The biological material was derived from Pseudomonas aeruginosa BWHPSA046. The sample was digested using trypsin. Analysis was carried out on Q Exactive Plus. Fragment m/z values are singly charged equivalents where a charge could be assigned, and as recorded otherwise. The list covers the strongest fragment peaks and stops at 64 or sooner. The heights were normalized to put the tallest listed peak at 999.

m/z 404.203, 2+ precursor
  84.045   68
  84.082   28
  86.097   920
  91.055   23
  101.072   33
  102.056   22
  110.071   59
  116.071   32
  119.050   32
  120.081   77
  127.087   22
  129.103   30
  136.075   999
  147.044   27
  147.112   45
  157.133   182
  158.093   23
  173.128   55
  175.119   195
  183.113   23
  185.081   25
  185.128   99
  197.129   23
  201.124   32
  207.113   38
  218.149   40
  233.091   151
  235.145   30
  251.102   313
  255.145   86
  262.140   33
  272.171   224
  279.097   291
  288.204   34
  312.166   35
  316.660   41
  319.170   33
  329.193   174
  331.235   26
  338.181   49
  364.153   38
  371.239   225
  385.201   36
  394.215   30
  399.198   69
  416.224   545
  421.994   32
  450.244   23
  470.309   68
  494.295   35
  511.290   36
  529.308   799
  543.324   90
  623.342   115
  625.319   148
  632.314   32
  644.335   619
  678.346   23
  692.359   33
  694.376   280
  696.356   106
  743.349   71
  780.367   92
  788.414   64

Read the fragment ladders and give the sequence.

A precursor at m/z 404.203 with charge 2+ means a neutral mass of 806.391 Da.

The y series goes from the C-terminus, and its starting value is water plus a proton (19.018):
y1 175.119: +156.101 = R
y2 272.171: +97.052 = P
y3 329.193: +57.022 = G
y4 416.224: +87.031 = S
y5 529.308: +113.084 = L/I
y6 644.335: +115.027 = D
Taking the last y ion from MH+ leaves 163.06 = Y

The matched sequence, YDLSGPR, has a theoretical mass of 806.392 Da. These steps cannot tell L from I.

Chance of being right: 99%
Fragment annotation: 86.097: Imm-L/I | 136.075: Imm-Y | 158.093: y1-NH3 | 173.128: LS-CO internal | 175.119: y1 | 183.113: LS-H2O internal | 201.124: LS internal | 251.102: a2 | 255.145: y2-NH3 | 272.171: y2 | 279.097: b2 | 312.166: y3-NH3 | 329.193: y3 | 399.198: y4-NH3 | 416.224: y4 | 529.308: y5 | 644.335: y6